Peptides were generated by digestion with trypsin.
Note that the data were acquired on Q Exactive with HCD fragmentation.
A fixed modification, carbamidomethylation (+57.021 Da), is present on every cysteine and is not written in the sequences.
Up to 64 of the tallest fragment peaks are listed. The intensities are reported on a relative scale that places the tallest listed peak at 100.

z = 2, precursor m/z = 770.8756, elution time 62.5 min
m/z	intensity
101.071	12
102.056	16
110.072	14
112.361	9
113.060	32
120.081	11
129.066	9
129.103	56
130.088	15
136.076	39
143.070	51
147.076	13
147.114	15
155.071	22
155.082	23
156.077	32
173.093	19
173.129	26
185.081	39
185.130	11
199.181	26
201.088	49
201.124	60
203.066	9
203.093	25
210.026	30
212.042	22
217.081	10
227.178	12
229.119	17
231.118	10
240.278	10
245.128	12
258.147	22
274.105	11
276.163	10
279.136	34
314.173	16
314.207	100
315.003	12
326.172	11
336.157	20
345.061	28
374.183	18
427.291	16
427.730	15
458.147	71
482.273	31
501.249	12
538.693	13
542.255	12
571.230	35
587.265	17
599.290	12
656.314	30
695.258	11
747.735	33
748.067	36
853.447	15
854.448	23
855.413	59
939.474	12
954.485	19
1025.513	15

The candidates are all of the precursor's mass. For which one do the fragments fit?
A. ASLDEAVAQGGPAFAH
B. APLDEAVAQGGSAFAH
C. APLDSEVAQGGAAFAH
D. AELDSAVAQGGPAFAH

AELDSAVAQGGPAFAH, candidate D. Matched ions (b and y): 8 for A, 2 for B, 2 for C and 10 for D.

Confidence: 0.99
Ions assigned:
mz,ion
156.077,y1
374.183,y3
599.290,y6
656.314,y7
855.413,y9
954.485,y10
1025.513,y11
201.088,b2
314.173,b3
587.265,b6
173.093,a2
258.147,int SAV
274.105,int DSA
101.071,immonium Q
102.056,immonium E
110.072,immonium H
120.081,immonium F